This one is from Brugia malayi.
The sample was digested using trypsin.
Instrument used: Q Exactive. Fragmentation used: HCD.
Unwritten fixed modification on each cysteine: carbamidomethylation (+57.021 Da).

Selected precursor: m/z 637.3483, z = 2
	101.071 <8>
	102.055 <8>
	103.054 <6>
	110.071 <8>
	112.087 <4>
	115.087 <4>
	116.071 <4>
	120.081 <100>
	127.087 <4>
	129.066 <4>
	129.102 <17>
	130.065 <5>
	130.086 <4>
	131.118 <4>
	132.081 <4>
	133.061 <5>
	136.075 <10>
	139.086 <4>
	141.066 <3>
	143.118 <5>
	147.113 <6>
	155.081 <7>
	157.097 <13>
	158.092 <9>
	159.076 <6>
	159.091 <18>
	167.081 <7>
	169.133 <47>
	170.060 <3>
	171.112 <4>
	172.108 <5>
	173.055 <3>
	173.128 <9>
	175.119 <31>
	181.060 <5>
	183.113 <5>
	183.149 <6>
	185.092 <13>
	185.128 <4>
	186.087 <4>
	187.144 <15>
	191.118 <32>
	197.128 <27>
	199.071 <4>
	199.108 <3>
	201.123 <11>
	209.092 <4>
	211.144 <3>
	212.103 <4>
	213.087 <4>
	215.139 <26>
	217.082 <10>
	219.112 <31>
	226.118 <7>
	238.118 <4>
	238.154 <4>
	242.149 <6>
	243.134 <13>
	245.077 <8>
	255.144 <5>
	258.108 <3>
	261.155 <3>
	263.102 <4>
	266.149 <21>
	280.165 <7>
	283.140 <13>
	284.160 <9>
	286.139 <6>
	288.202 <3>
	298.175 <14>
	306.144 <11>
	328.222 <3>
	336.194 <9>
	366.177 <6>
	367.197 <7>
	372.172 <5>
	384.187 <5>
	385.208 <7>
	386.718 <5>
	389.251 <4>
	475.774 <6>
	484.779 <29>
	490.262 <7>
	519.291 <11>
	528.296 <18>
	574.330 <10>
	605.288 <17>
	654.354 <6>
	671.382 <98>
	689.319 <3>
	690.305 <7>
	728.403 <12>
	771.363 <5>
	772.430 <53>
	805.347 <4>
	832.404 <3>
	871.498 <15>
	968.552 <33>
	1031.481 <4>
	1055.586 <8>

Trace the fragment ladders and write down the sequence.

Precursor m/z = 637.3483, charge = 2+, neutral mass = 1272.682 Da.

y series, C-terminal residue first, counted from water plus a proton (19.018):
y1 175.119: +156.101 = R
y2 288.202: +113.083 = L/I
y3 389.251: +101.049 = T
y5 574.330: +185.079 = possibly A + N, or G + Q
y6 671.382: +97.052 = P
y7 772.430: +101.048 = T
y8 871.498: +99.068 = V
y9 968.552: +97.054 = P
y10 1055.586: +87.034 = S
Intact peptide (MH+) less the final y ion: 218.10 = possibly A + F

The b ions, taken from the N-terminus, build up from a proton (1.007):
b2 219.112: +218.105 = possibly A + F
b3 306.144: +87.032 = S

Result: {218.105}SPVTP{185.079}TLR, incomplete where a mass is shown. L is written for L/I.

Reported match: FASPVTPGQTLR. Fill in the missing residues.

218.105 Da is FA, whose residues add up to 218.106.
185.079 Da is GQ, whose residues add up to 185.080.
Whole peptide: calculated 1272.683 Da, measured 1272.682.

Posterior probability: 99%
Matched peaks: y(1) 175.119, y(2) 288.202, y(3) 389.251, y(5) 574.330, y(6) 671.382, y(6)²⁺ 336.194, y(7) 772.430, y(7)²⁺ 386.718, y(8) 871.498, y(9) 968.552, y(9)²⁺ 484.779, y(10) 1055.586, y(10)²⁺ 528.296, b(2) 219.112, b(3) 306.144, y(1)-NH3 158.092, y(6)-NH3 654.354, y(9)-H2O²⁺ 475.774, y(10)-H2O²⁺ 519.291, a(2) 191.118, internal PG-CO 127.087, internal AS-H2O 141.066, internal PG 155.081, internal SP-CO 157.097, internal AS 159.076, internal SP-H2O 167.081, internal PV-CO 169.133, internal TP-CO 171.112, internal VT-CO 173.128, internal VT-H2O 183.113, internal SP 185.092, internal GQ 186.087, internal TL-CO 187.144, internal PV 197.128, internal TP 199.108, internal VT 201.123, internal TL 215.139, internal SPV-H2O 266.149, internal PVT-H2O 280.165, internal PGQ 283.140, internal SPV 284.160, internal PVT 298.175, internal TPGQ 384.187, internal SPVT 385.208, imm Q 101.071, imm R-NH3 112.087, imm F 120.081